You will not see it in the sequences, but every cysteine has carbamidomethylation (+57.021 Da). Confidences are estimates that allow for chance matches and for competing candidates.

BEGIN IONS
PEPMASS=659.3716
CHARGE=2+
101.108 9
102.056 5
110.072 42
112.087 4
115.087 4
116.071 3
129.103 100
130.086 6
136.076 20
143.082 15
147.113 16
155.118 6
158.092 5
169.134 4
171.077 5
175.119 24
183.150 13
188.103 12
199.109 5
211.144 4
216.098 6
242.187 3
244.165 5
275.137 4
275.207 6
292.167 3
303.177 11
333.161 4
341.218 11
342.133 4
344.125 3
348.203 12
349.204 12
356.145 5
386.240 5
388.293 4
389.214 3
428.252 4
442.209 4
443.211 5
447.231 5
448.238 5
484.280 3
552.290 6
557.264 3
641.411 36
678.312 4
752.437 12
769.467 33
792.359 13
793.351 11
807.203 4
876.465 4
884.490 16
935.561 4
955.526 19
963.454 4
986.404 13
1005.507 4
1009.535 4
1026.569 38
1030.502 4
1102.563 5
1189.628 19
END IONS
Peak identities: 175.119: y(1), 303.177: y(3), 641.411: y(6), 769.467: y(7), 884.490: y(8), 955.526: y(9), 1026.569: y(10), 1189.628: y(11), 292.167: b(2), 158.092: y(1)-NH3, 752.437: y(7)-NH3, 1009.535: y(10)-NH3, 275.137: b(2)-NH3, 101.108: a(1), 112.087: R-NH3 immonium, 136.076: Y immonium
Proposed peptide: KYAADQPLKGAR
P(correct): 90%
Not ruled out: nothing close
PTMs: none | Elemental formula: C58H96N18O17 | Calculated mass: 1316.7201 Da | Error: +6.5 ppm | Matched intensity: 37% | From protein: Adenosylhomocysteinase (cys-18, V5INR2) | Position in protein: 39-50 | Measured neutral mass: 1316.729 Da | Order not fixed by the main ion series: P7-K9, G10-A11

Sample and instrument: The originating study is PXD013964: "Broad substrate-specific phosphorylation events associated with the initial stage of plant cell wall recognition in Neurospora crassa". The biological source of the sample is Neurospora crassa. Recorded for this sample: strain: FGSC 2489; genotype: wild type; medium: Vogel's salts, pre-grown on 2% sucrose; treatment: D-galacturonic acid + L-rhamnose; dose: 1 mM each; time: 2 minute. Proteolysis: trypsin. The instrument was Q Exactive.